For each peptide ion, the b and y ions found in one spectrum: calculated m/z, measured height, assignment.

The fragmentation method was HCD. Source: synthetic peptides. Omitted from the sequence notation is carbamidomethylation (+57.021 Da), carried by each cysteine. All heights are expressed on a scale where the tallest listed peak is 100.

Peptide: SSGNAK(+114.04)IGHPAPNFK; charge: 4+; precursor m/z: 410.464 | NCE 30
147.113 21 "y1"
175.071 25 "b2"
294.181 13 "y2"
337.187 45 "y6^2+"
346.136 4 "b4"
405.716 13 "y7^2+"
408.224 5 "y3"
411.211 3 "b12^3+"
417.173 7 "b5"
431.907 5 "y11^3+"
434.227 17 "y8^2+"
469.921 4 "y12^3+"
490.769 41 "y9^2+"
505.277 81 "y4"
576.314 16 "y5"
611.838 17 "y10^2+"
647.357 22 "y11^2+"
673.367 100 "y6"
704.378 7 "y12^2+"
810.426 4 "y7"
867.447 14 "y8"
980.531 7 "y9"

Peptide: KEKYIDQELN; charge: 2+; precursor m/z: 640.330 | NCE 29
133.061 45 "y1"
246.145 33 "y2"
258.145 13 "b2"
375.187 6 "y3"
386.240 22 "b3"
389.211 10 "b6^2+"
453.240 12 "b7^2+"
503.246 9 "y4"
517.761 100 "b8^2+"
549.303 21 "b4"
574.303 76 "b9^2+"
618.273 2 "y5"
662.387 57 "b5"
731.357 3 "y6"
777.414 53 "b6"
894.420 3 "y7"
905.473 27 "b7"
1022.515 6 "y8"
1034.515 84 "b8"
1147.599 12 "b9"
1151.558 7 "y9"

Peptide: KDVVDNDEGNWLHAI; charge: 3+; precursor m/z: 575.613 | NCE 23
132.102 8 "y1"
203.139 8 "y2"
244.129 10 "b2"
279.150 2 "b5^2+"
320.184 21 "y5^2+"
336.172 3 "b6^2+"
340.198 53 "y3"
343.198 29 "b3"
377.206 11 "y6^2+"
393.685 24 "b7^2+"
405.716 14 "y7^2+"
442.266 64 "b4"
453.282 77 "y4"
458.206 19 "b8^2+"
470.238 7 "y8^2+"
486.717 7 "b9^2+"
527.751 4 "y9^2+"
543.739 8 "b10^2+"
557.293 31 "b5"
584.773 2 "y10^2+"
636.778 15 "b11^2+"
639.361 59 "y5"
642.286 4 "y11^2+"
671.336 21 "b6"
691.820 3 "y12^2+"
693.320 1 "b12^2+"
753.404 23 "y6"
761.850 5 "b13^2+"
786.363 73 "b7"
797.368 8 "b14^2+"
810.426 100 "y7"
915.405 20 "b8"
939.468 13 "y8"
972.427 13 "b9"
1054.495 4 "y9"
1086.470 20 "b10"
1272.549 1 "b11"

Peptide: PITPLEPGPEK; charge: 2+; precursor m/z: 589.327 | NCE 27
147.113 2 "y1"
211.144 60 "b2"
312.192 65 "b3"
373.208 2 "y3"
430.230 1 "y4"
433.735 13 "y8^2+"
484.258 27 "y9^2+"
522.329 1 "b5"
527.282 44 "y5"
651.371 6 "b6"
656.325 5 "y6"
769.409 5 "y7"
866.462 100 "y8"
967.509 88 "y9"
1080.594 9 "y10"

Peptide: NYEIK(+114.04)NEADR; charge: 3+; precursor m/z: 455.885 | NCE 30
175.119 39 "y1"
181.095 1 "y3^2+"
278.114 30 "b2"
290.146 34 "y2"
302.638 2 "y5^2+"
361.183 92 "y3"
407.156 23 "b3"
423.707 33 "y6^2+"
480.249 29 "y7^2+"
490.226 53 "y4"
520.240 4 "b4"
544.770 3 "y8^2+"
604.269 100 "y5"
626.302 7 "y9^2+"
762.378 2 "b5"
846.406 24 "y6"
959.490 6 "y7"

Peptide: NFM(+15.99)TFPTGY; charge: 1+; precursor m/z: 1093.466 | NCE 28
182.081 1 "y1"
239.103 2 "y2"
262.119 15 "b2"
340.150 7 "y3"
409.154 30 "b3"
437.203 100 "y4"
510.202 35 "b4"
584.271 27 "y5"
657.270 15 "b5"
685.319 2 "y6"
754.323 1 "b6"
832.355 1 "y7"

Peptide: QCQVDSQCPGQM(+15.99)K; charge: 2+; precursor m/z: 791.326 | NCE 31
289.096 42 "b2"
294.148 29 "y2"
417.155 20 "b3"
576.281 100 "y5"
736.312 31 "y6"
864.370 9 "y7"
951.402 33 "y8"
1066.429 71 "y9"
1165.498 27 "y10"
1293.556 12 "y11"

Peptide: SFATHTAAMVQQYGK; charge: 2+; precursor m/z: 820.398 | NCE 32
147.113 43 "y1"
204.134 100 "y2"
235.108 76 "b2"
306.145 42 "b3"
367.198 99 "y3"
407.193 13 "b4"
495.256 41 "y4"
498.253 19 "y9^2+"
509.245 9 "b10^2+"
544.251 42 "b5"
573.274 9 "b11^2+"
617.306 57 "y11^2+"
623.315 43 "y5"
637.303 4 "b12^2+"
645.299 53 "b6"
667.830 19 "y12^2+"
703.348 14 "y13^2+"
716.336 28 "b7"
722.383 34 "y6"
776.882 7 "y14^2+"
787.373 60 "b8"
853.424 30 "y7"
918.414 59 "b9"
924.461 46 "y8"
995.498 70 "y9"
1017.482 51 "b10"
1096.546 96 "y10"
1145.541 27 "b11"
1233.604 38 "y11"
1273.599 21 "b12"
1334.652 7 "y12"
1436.663 9 "b13"